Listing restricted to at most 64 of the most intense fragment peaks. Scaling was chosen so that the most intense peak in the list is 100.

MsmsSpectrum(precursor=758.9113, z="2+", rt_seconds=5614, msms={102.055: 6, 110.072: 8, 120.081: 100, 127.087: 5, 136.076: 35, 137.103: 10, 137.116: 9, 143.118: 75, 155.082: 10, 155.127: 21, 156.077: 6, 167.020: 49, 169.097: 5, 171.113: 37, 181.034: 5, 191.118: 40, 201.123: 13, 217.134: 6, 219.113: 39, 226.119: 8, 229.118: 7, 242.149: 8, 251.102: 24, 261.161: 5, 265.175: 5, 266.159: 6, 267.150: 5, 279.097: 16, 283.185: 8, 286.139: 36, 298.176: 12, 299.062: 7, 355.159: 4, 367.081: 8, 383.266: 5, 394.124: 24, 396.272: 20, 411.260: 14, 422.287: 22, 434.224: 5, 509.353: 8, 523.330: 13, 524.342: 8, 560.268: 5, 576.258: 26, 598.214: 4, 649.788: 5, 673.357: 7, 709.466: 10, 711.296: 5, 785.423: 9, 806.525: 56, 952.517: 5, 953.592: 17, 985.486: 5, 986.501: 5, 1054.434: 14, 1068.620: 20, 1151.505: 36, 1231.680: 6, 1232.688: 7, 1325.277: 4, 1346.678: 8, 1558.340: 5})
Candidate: GIDYDFPSLILQK[+8.0142], very strong, 99%
Mods: a heavy SILAC label on K13
Monoisotopic mass: 1515.8064 Da
Bond coverage: 10 of 12
Precursor neutral mass: 1515.808 Da
Residues the ladder does not order: G1-I2, S8-L9
Assigned peaks: 120.081 is immonium F | 136.076 is immonium Y | 137.116 is y1-H2O | 143.118 is a2 | 155.127 is y1 | 171.113 is b2 | 201.123 is internal-SL | 229.118 is internal-ID | 242.149 is internal-LQ | 251.102 is internal-DY-CO | 265.175 is y2-H2O | 266.159 is y2-NH3 | 279.097 is internal-DY | 283.185 is y2 | 286.139 is b3 | 298.176 is internal-PSL | 394.124 is internal-DYD | 396.272 is y3 | 411.260 is internal-PSLI | 509.353 is y4 | 524.342 is internal-PSLIL | 709.466 is y6 | 711.296 is b6 | 806.525 is y7 | 953.592 is y8 | 1068.620 is y9 | 1231.680 is y10 | 1232.688 is y10 isotope

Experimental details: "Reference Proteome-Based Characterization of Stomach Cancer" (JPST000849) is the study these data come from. Organism of origin: Homo sapiens. Experimental condition: strain: SNU-1; material: cells; health: stomach cancer; fraction: fraction 7. The proteins underwent trypsin digestion. MS instrument: Q Exactive | fragmentation: HCD.